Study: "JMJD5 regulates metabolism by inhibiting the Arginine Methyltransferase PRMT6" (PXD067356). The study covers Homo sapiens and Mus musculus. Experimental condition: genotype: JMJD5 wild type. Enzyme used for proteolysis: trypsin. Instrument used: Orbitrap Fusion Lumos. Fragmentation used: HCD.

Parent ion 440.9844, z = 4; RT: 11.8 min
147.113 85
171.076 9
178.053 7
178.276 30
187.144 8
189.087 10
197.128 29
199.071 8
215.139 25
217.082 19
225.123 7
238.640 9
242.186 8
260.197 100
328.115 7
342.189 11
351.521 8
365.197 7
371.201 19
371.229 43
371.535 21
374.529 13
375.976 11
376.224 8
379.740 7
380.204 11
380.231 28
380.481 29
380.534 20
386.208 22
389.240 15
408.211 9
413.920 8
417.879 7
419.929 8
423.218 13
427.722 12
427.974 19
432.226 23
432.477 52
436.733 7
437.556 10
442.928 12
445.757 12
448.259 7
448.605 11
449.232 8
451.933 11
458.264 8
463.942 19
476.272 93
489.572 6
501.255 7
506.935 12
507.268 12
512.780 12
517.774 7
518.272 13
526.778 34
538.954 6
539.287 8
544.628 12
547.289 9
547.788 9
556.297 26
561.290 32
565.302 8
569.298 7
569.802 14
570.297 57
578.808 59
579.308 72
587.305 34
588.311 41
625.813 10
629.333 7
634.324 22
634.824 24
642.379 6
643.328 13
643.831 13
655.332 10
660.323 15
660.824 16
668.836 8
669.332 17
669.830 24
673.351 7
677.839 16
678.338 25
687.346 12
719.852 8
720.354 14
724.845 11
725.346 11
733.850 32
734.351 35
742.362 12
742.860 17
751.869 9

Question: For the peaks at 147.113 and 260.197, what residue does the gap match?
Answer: The spacing comes out at 113.084. That corresponds to leucine or isoleucine (L/I), residue mass 113.084.

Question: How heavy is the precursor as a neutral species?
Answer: With 1.00728 as the proton mass, (m/z − 1.00728) × 4 = 1759.908 Da.

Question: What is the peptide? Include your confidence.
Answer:
1. ELERKREESQSEIK, probability 0.99

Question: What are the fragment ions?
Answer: 147.11 (y1) | 189.09 (ES-CO internal) | 199.07 (ES-H2O internal) | 215.14 (a2) | 217.08 (ES internal) | 225.12 (b2-H2O) | 238.64 (y4++) | 242.19 (y2-H2O) | 260.20 (y2) | 371.23 (y3-H2O) | 389.24 (y3) | 458.26 (y4-H2O) | 476.27 (y4) | 506.94 (y12+++) | 507.27 (y12+++ M+1) | 526.78 (b8-H2O++) | 544.63 (y13+++) | 570.30 (b9-H2O++) | 587.31 (y5-NH3) | 634.32 (b10-H2O++) | 634.82 (b10-H2O++ M+1) | 643.33 (b10++) | 643.83 (b10++ M+1) | 673.35 (y6-H2O) | 677.84 (b11-H2O++) | 678.34 (b11-NH3++) | 742.36 (b12-H2O++) | 742.86 (b12-NH3++)

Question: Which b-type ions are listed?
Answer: b10.